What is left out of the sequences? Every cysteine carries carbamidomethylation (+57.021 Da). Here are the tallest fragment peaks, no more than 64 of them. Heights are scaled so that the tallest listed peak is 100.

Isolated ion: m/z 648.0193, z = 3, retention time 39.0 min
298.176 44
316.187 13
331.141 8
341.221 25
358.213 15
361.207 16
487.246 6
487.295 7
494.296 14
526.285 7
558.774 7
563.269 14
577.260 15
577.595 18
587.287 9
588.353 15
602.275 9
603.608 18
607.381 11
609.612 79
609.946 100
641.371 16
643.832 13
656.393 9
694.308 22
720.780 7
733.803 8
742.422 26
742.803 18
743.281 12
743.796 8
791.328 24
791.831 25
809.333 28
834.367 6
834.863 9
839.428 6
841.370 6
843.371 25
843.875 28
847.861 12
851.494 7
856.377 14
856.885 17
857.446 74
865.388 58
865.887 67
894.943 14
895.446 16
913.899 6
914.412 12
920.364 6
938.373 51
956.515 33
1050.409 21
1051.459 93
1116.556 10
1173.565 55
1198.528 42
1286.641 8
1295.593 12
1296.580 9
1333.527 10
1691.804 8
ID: TTLLNLIGCVDT[Dehydrated]ATGGVVR
Match confidence: weak
Runners-up: TTLLNLIGCVDTAT[Dehydrated]GGVVR, very weak
The site of the modification is ambiguous.
Measured neutral mass: 1941.036 Da
Marked peaks (top candidate): 487.295 is y5 | 588.353 is y6 | 742.422 is y8 | 857.446 is y9 | 956.515 is y10 | 1116.556 is y11 | 558.774 is y11++ | 1173.565 is y12 | 587.287 is y12++ | 1286.641 is y13 | 643.832 is y13++ | 316.187 is b3 | 656.393 is b6 | 641.371 is y7-H2O | 839.428 is y9-H2O | 298.176 is b3-H2O | 526.285 is b5-NH3 | 331.141 is IGC internal | 341.221 is LLN internal

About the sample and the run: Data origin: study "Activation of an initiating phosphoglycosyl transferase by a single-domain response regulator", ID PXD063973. In terms of species, the sample is from Myxococcus xanthus DK 1622. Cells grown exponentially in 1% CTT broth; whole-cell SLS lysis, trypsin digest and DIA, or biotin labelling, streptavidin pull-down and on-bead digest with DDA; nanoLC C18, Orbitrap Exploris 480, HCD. Conditions of this sample: strain: DK1622 background; material: cells. The peptides result from digestion with trypsin. These are HCD spectra acquired on Orbitrap Exploris 480.